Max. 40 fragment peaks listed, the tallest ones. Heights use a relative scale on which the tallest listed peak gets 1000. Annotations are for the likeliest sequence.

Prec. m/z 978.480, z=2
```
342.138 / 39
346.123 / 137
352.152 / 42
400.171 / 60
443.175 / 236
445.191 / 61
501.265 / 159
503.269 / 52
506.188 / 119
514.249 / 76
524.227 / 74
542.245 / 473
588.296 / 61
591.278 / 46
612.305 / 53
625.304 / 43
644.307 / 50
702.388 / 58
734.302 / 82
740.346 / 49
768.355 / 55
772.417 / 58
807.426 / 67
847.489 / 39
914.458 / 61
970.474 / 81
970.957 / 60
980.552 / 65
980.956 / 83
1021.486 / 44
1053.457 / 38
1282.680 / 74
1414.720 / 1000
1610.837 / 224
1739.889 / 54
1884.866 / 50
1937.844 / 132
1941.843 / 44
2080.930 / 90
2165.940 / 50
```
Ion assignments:
mz,ion
501.265,y4
588.296,y5
772.417,y7
1414.720,y15
1610.837,y17
1739.889,y18
346.123,b3
443.175,b4
542.245,b5
524.227,b5-H2O
514.249,a5
Putative peptide: TDEPVPGASSATAALSPQEK (90%)
Chemical formula: C82H134N22O33
Matched intensity: 59%
Bond coverage: 7 of 19
From protein: Tensin-1 (TNS1, Q9HBL0)
Protein's organism: Homo sapiens
Neutral mass: 1954.945 Da

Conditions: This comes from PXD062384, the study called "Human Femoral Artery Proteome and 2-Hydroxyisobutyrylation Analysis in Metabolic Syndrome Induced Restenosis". Organism(s): Homo sapiens. Digested with trypsin. Analysis was carried out on timsTOF Pro. Fragment peaks have been charge-reduced to 1+ wherever their charge could be determined.